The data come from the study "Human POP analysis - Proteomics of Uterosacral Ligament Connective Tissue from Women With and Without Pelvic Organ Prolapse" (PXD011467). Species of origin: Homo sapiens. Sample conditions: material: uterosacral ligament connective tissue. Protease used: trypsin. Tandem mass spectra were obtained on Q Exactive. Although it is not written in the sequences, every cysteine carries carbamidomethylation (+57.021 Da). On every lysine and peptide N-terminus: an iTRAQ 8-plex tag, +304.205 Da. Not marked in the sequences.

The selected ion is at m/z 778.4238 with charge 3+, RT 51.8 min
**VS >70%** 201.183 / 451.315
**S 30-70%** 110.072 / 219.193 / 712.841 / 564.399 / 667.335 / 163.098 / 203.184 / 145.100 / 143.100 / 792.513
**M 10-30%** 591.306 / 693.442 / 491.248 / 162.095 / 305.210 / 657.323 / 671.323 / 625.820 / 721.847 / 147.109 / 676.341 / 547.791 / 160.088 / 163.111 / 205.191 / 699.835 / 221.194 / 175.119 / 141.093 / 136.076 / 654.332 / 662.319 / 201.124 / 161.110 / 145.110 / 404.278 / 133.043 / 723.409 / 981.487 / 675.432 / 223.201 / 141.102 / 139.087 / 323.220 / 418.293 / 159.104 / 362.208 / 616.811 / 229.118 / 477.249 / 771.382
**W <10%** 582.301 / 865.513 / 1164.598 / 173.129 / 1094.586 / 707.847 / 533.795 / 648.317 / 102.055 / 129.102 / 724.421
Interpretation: FRDEELSCTVVELK, probability 0.99
Modifications: only the fixed ones
Molecular formula: C88[13C]14H169N25[15N]2O32S
Calculated monoisotopic mass: 2332.2558 Da
Share of listed intensity explained: 35%
Cleavages seen: 10 of 13
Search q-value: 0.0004
From protein: Alpha-1-antichymotrypsin (SERPINA3, P01011)
Organism: Homo sapiens
Cleavage: one end was not made by the enzyme
Order not fixed by the main ion series: F1-D3
Fragment annotation: 102.06 is imm. E, 133.04 is imm. C(cam), 305.21 is whole tag, 362.21 is b3(2+), 451.32 is y1, 491.25 is b5(2+), 547.79 is b6(2+), 564.40 is y2, 582.30 is b7-18(2+), 591.31 is b7(2+), 662.32 is b8-18(2+), 671.32 is b8(2+), 675.43 is y3-18, 693.44 is y3, 712.84 is b9-18(2+), 721.85 is b9(2+), 723.41 is b3, 771.38 is b10(2+), 792.51 is y4, 981.49 is b5, 1094.59 is b6